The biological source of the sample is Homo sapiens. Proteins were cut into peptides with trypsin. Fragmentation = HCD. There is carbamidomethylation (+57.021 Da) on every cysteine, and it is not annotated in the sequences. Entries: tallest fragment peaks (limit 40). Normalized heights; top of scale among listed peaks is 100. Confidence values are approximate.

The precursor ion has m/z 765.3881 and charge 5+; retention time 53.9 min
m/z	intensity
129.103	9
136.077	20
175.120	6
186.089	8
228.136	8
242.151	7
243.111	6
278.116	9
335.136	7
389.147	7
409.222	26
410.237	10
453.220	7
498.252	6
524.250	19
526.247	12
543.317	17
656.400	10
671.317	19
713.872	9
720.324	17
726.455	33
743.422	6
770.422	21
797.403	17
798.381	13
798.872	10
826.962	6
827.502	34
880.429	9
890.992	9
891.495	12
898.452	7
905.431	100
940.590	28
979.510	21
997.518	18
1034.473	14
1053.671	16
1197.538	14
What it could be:
  M[+15.9949]QHITGLTVKTAELLQVANYGVGGQYEPHFDFSR	99%
Theoretical neutral mass: 3821.8835 Da
Protein: Prolyl 4-hydroxylase subunit alpha-2 (P4HA2, O15460)
Residues: 402-435
Species: Homo sapiens
Residues whose order the peaks leave open: M1-I4, T5-L7, K10-E13, V17-V22, G23-Q25, P28-H29, F32-S33
Annotation:
129.103	9	unknown
136.077	20	imm Y
175.120	6	y1
186.089	8	int. AN
228.136	8	int. QV
242.151	7	int. LQ
243.111	6	int. GGQ
278.116	9	int. NY
335.136	7	int. NYG
389.147	7	unknown
409.222	26	y3
410.237	10	unknown
453.220	7	y7²⁺
498.252	6	a4
524.250	19	y4
526.247	12	b4
543.317	17	unknown
656.400	10	unknown
671.317	19	y5
713.872	9	b13²⁺
720.324	17	y12²⁺
726.455	33	unknown
743.422	6	unknown
770.422	21	b14²⁺
797.403	17	b7
798.381	13	unknown
798.872	10	unknown
826.962	6	b15²⁺
827.502	34	unknown
880.429	9	unknown
890.992	9	b16²⁺
891.495	12	b16²⁺ isotope
898.452	7	b8
905.431	100	y7
940.590	28	unknown
979.510	21	b9-H2O
997.518	18	b9
1034.473	14	y8
1053.671	16	unknown
1197.538	14	y9